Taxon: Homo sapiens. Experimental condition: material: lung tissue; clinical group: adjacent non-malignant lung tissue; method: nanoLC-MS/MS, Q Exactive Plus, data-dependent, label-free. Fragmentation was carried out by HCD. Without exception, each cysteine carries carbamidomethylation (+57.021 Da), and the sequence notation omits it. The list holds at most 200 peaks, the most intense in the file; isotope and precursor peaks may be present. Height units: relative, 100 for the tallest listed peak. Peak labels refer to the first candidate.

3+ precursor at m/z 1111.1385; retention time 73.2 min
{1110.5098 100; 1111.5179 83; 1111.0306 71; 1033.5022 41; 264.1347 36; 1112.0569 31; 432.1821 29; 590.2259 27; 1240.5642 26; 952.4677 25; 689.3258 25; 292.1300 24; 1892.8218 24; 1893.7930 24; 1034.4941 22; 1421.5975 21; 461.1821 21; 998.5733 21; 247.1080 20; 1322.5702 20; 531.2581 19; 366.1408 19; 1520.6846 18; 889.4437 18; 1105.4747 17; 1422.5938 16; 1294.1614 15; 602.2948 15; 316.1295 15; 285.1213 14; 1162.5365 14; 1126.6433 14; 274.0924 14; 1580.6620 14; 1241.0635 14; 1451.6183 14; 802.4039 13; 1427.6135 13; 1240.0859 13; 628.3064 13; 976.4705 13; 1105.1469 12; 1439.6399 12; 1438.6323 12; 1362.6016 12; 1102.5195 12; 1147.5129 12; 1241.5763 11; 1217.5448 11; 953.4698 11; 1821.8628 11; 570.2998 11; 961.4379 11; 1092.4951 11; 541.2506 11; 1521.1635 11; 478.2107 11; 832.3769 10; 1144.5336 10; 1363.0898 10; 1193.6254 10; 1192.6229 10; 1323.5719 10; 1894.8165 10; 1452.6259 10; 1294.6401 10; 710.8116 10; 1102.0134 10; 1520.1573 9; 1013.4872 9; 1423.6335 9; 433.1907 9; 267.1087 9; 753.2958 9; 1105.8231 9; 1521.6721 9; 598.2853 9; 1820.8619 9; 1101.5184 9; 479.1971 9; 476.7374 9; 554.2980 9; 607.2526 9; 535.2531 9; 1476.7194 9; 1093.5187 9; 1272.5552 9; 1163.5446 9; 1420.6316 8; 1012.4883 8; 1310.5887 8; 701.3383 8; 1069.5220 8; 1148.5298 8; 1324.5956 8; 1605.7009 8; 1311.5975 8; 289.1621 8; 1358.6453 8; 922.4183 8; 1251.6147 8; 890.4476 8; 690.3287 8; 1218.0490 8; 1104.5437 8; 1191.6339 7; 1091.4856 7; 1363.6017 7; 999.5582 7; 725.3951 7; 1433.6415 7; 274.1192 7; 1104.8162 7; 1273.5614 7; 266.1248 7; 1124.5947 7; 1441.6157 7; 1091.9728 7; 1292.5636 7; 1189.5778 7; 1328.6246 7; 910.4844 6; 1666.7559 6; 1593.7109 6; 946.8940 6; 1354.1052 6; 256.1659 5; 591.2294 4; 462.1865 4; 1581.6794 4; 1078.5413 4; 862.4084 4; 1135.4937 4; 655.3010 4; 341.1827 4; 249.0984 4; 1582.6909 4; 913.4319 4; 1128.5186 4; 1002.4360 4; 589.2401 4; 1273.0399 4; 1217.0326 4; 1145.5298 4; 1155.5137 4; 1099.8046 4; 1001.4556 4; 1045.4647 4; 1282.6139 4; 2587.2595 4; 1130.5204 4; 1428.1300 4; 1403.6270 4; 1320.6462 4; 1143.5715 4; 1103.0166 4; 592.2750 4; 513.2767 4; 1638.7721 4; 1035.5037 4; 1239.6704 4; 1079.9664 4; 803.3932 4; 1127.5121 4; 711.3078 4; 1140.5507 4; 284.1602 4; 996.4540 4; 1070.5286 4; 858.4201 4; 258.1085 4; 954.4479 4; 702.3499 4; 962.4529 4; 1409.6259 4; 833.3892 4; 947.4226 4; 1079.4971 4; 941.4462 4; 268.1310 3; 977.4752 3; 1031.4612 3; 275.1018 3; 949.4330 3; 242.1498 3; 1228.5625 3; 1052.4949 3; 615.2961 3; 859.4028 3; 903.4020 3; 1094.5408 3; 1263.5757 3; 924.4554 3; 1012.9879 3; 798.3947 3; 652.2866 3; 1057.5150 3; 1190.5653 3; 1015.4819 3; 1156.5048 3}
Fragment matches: y(10) = 1033.5022, a(2) = 264.1347, y(3) = 432.1821, b(4)-NH3 = 590.2259, y(6) = 689.3258, b(2) = 292.1300, y(17) = 1892.8218, b(10)-NH3 = 1421.5975, b(3)-NH3 = 461.1821, y(12) = 1322.5702, y(4) = 531.2581, y(8) = 889.4437, p-H2O+++ M+2 = 1105.4747, b(10)-NH3 M+1 = 1422.5938, y(5) = 602.2948, int WE = 316.1295, y(2) = 285.1213, y(11) = 1162.5365, y(14) = 1580.6620, y(13) = 1451.6183, y(7) = 802.4039, y(9) = 976.4705, p-H2O+++ M+1 = 1105.1469, b(10) M+1 = 1439.6399, b(10) = 1438.6323, y(23)++ = 1362.6016, y(21)++ M+1 = 1217.5448, int QFQH = 541.2506, b(3) = 478.2107, y(11)-H2O = 1144.5336, y(12) M+1 = 1323.5719, y(13) M+1 = 1452.6259, b(10)-H2O++ = 710.8116, y(25)++ = 1520.1573, y(2)-H2O = 267.1087, b(5)-NH3 = 753.2958, int YWE = 479.1971, b(4) = 607.2526, y(22)-NH3++ = 1272.5552, y(11) M+1 = 1163.5446, b(10)-H2O = 1420.6316, b(12)-NH3 = 1605.7009, y(8) M+1 = 890.4476, y(6) M+1 = 690.3287, y(21)++ M+2 = 1218.0490, b(2)-H2O = 274.1192, p-H2O+++ = 1104.8162, int QH = 266.1248, b(24)-NH3++ = 1441.6157, b(9)-H2O = 1292.5636, y(17)++ = 946.8940, b(4)-NH3 M+1 = 591.2294, b(3)-NH3 M+1 = 462.1865, y(18)-NH3++ = 1002.4360, b(4)-H2O = 589.2401, y(21)++ = 1217.0326, y(11)-H2O M+1 = 1145.5298, b(8)-H2O = 1155.5137, b(7) = 1045.4647, b(10)-H2O++ M+1 = 711.3078, int QE = 258.1085, y(9) M+1 = 977.4752, b(2)-NH3 = 275.1018, y(10)-H2O = 1015.4819
Candidate peptides:
1) QYWEYQFQHQPSQEECEGSSLSAVFEH as its M+1 isotope - 0.85
Modified residues: only the fixed ones
Calculated mass: 3329.3996 Da
Bond coverage: 19 of 26
Protein: Vitronectin (VTN, P04004)
Protein positions: 278-304
Species: Homo sapiens
Measured neutral mass: 3330.394 Da (M+1 peak)
Stretches of unproven order: Q1-Y2, Y5-Q6, Q8-Q10, P11-Q13, E26-H27